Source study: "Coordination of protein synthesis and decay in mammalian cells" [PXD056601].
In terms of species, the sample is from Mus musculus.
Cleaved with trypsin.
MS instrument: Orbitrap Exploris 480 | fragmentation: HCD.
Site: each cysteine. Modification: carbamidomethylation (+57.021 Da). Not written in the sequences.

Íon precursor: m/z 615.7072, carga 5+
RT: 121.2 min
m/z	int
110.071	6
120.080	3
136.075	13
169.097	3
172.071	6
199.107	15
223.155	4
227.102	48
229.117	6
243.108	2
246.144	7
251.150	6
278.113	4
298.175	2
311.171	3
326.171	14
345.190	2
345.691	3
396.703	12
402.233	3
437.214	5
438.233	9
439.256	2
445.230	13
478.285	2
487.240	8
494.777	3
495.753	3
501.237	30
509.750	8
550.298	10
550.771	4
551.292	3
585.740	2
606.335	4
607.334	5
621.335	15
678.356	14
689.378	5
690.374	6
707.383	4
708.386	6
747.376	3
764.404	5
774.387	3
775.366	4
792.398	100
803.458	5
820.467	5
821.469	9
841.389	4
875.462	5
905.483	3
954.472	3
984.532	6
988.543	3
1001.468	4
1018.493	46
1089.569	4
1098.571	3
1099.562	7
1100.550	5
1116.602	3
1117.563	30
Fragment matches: nothing assigned
Top candidate: no reliable match